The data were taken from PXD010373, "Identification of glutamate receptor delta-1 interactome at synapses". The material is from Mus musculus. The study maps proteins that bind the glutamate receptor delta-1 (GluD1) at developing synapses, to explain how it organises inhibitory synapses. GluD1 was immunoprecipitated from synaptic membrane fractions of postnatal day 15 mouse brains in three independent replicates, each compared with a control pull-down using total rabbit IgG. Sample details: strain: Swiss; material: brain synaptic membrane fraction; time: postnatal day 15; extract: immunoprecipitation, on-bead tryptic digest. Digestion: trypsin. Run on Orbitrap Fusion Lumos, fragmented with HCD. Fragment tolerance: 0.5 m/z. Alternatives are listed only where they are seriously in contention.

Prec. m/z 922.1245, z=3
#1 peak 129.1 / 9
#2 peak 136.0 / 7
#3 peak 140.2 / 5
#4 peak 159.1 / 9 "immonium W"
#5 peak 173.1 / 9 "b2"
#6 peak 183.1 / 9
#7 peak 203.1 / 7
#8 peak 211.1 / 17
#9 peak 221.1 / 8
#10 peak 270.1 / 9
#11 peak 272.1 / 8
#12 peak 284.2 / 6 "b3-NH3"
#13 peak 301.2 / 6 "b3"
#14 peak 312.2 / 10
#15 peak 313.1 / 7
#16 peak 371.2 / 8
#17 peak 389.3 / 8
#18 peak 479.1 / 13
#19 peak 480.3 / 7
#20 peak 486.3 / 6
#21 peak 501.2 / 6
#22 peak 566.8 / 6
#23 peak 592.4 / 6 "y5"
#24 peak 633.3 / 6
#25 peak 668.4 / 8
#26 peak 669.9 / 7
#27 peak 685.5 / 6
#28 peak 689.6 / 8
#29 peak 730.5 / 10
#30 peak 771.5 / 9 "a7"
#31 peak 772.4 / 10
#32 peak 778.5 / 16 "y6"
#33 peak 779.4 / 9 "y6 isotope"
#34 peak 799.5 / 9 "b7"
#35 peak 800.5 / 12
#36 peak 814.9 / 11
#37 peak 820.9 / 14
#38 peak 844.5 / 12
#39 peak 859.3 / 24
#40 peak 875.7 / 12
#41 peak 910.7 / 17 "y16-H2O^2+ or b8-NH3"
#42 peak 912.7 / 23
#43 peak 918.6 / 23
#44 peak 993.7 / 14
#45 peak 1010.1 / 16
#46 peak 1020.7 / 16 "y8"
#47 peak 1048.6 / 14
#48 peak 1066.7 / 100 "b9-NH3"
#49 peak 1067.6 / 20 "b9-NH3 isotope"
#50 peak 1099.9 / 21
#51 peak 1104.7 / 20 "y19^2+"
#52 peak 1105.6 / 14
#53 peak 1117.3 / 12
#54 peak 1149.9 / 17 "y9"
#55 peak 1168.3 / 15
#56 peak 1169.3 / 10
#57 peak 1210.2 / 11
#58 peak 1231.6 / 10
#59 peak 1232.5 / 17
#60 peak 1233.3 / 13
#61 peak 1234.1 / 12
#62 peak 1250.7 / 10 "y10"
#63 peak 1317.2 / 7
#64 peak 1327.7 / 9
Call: TAQQQLEQRGDASTTEIEWLGFQK
Confidence in the match: almost certain
Other contenders: none found
Chemical formula: C119H186N34O42
Intensity explained: 35%
Backbone bonds with an ion: 9 of 23
From protein: Ermin (Ermn, Q5EBJ4)
Precursor neutral mass: 2763.352 Da
Residues whose order the peaks leave open: T1-A2, L6-E7, Q8-T14, I17-E18, L20-K24